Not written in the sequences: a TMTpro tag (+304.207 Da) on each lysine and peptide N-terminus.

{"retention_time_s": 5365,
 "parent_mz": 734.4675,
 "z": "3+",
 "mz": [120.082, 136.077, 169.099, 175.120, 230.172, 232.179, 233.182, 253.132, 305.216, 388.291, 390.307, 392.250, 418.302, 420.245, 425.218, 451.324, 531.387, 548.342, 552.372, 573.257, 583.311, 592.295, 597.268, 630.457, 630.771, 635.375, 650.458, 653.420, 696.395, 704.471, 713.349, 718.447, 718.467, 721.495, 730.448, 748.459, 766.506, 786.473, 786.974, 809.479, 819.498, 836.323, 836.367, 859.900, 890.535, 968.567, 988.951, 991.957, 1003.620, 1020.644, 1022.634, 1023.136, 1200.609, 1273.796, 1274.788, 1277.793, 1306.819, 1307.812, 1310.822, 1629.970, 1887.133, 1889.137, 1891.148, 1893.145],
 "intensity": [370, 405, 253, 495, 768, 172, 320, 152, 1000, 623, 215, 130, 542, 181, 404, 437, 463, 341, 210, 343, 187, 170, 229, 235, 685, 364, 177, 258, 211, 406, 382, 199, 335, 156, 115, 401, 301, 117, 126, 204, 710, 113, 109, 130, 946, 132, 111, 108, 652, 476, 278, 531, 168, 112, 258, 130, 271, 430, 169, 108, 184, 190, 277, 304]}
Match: LLVGNKSDLTTK (99%)
Modifications: only the fixed ones | Molecular formula: C80[13C]21H176N18[15N]6O28 | Monoisotopic mass: 2200.3613 Da | Intensity explained: 21% | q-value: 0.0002 | Protein: Ras-related protein Rab-1B (Rab1b, Q9D1G1) | Protein positions: 117-128 | Precursor neutral mass: 2200.381 Da
Labelled peaks:
305.22	intact tag
390.31	a1
418.30	b1
451.32	y1
531.39	b2
552.37	y2
630.46	b3
653.42	y3
718.45	b8^2+
766.51	y4
786.47	y9^2+
786.97	y9^2+ isotope
968.57	y6

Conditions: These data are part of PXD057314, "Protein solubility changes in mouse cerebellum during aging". Material from Mus musculus was analysed. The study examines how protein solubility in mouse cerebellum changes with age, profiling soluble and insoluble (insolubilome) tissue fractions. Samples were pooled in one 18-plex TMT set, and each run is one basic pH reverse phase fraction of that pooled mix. Sample conditions: run type: fraction series; material: cerebellum; fraction: 42. Enzymatic digestion was performed using trypsin. Instrument: Orbitrap Exploris 480 (fragmentation by HCD).